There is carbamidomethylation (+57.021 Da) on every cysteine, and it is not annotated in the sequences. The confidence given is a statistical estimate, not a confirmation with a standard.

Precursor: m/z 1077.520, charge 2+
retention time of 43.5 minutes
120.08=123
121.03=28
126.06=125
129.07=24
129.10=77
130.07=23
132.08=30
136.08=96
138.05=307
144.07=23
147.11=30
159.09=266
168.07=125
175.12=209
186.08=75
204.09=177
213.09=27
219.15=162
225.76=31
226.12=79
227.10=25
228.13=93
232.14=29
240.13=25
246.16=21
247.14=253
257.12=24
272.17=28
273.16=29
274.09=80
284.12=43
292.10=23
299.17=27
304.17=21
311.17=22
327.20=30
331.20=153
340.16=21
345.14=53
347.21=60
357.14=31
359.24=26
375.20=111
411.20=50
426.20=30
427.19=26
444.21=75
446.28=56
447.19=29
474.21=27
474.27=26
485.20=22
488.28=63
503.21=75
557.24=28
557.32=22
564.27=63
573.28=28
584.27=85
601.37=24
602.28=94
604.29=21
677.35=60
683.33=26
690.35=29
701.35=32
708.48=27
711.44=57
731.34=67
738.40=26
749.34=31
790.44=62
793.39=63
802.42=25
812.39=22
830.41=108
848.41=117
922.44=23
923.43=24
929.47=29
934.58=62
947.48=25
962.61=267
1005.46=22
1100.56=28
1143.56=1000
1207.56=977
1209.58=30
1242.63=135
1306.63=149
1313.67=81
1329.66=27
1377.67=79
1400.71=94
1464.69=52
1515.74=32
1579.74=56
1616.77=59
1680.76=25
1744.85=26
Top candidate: VFVGATDSAVPCAM[+15.9949]MLELAR [0.55] / VFVGATDSAVPCAMM[+15.9949]LELAR [0.40]
Localization is not certain.
Protein match: Glutaminyl-peptide cyclotransferase (QPCT, Q16769)
Location: 153-172
Protein's organism: Homo sapiens
Annotated peaks, assuming the first: 175.12 y1, 246.16 y2, 359.24 y3, 488.28 y4, 601.37 y5, 1207.56 y10, 604.29 y10^2, 1306.63 y11, 1377.67 y12, 1464.69 y13, 1579.74 y14, 1680.76 y15, 247.14 b2, 474.27 b5, 690.35 b7, 848.41 b9, 947.48 b10, 1143.56 y10-CH4SO, 1242.63 y11-CH4SO, 1313.67 y12-CH4SO, 1400.71 y13-CH4SO, 1515.74 y14-CH4SO, 1616.77 y15-CH4SO, 557.32 b6-H2O, 830.41 b9-H2O, 929.47 b10-H2O, 219.15 a2, 446.28 a5, 228.13 internal-VGA, 304.17 internal-FVG, 345.14 internal-GATD, 375.20 internal-FVGA, 120.08 imm F

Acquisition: Sample: Homo sapiens. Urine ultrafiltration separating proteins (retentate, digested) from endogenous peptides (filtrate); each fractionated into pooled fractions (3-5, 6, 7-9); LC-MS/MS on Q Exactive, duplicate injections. Sample conditions: material: urine; clinical group: healthy; extract: protein fraction (ultrafiltration retentate, digested); fraction: fraction 3-5; method: LC-MS/MS, Q Exactive. Precursor fragmentation: HCD.